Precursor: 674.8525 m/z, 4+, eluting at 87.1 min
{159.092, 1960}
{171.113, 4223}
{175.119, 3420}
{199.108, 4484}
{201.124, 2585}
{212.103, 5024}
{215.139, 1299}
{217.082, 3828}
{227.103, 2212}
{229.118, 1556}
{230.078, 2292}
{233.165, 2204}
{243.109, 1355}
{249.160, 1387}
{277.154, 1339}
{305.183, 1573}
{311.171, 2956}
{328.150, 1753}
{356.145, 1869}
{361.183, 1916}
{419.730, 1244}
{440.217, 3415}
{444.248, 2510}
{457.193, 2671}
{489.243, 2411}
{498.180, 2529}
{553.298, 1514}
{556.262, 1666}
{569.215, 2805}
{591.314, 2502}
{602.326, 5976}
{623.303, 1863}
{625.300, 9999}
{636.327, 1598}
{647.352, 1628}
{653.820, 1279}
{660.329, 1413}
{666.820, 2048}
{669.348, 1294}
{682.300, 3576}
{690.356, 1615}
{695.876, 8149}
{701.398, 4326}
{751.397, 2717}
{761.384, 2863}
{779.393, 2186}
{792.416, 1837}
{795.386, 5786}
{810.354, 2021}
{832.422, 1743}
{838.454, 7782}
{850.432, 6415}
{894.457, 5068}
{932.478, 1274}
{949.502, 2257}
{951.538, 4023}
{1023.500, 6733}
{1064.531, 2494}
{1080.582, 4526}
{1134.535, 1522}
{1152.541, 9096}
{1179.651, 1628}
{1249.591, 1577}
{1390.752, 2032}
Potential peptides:
1) KSEVFSTAVDNQPNVEIHVLQGER (confidence 99%)
Modified residues: none; Elemental formula: C116H186N34O40; Share of listed intensity explained: 59%; Bond coverage: 17 of 23; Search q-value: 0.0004; Precursor neutral mass: 2695.381 Da; Order not shown by the fragments: K1-V4, S6-T7, N11-Q12, G22-E23
Identified fragments:
{159.092, 1960} (?)
{171.113, 4223} (int. AV)
{175.119, 3420} (y1)
{199.108, 4484} (b2-NH3)
{201.124, 2585} (int. EV-CO)
{212.103, 5024} (int. PN)
{215.139, 1299} (?)
{217.082, 3828} (int. SE)
{227.103, 2212} (?)
{229.118, 1556} (int. EV)
{230.078, 2292} (int. DN)
{233.165, 2204} (?)
{243.109, 1355} (int. NQ)
{249.160, 1387} (?)
{277.154, 1339} (?)
{305.183, 1573} (?)
{311.171, 2956} (int. PNV)
{328.150, 1753} (b3-NH3)
{356.145, 1869} (?)
{361.183, 1916} (y3)
{419.730, 1244} (y7^2)
{440.217, 3415} (int. PNVE)
{444.248, 2510} (b4)
{457.193, 2671} (?)
{489.243, 2411} (y4)
{498.180, 2529} (?)
{553.298, 1514} (int. PNVEI)
{556.262, 1666} (?)
{569.215, 2805} (?)
{591.314, 2502} (b5)
{602.326, 5976} (y5)
{623.303, 1863} (?)
{625.300, 9999} (?)
{636.327, 1598} (?)
{647.352, 1628} (y11^2)
{653.820, 1279} (b12^2)
{660.329, 1413} (?)
{666.820, 2048} (?)
{669.348, 1294} (?)
{682.300, 3576} (?)
{690.356, 1615} (int. PNVEIH)
{695.876, 8149} (y12^2)
{701.398, 4326} (y6)
{751.397, 2717} (y13-NH3^2)
{761.384, 2863} (b7-H2O)
{779.393, 2186} (b7)
{792.416, 1837} (?)
{795.386, 5786} (?)
{810.354, 2021} (?)
{832.422, 1743} (b8-H2O)
{838.454, 7782} (y7)
{850.432, 6415} (b8)
{894.457, 5068} (?)
{932.478, 1274} (b9-NH3)
{949.502, 2257} (b9)
{951.538, 4023} (y8)
{1023.500, 6733} (?)
{1064.531, 2494} (b10)
{1080.582, 4526} (y9)
{1134.535, 1522} (?)
{1152.541, 9096} (?)
{1179.651, 1628} (y10)
{1249.591, 1577} (?)
{1390.752, 2032} (y12)

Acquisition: The digest was prepared with trypsin. Analysis was carried out on Q Exactive.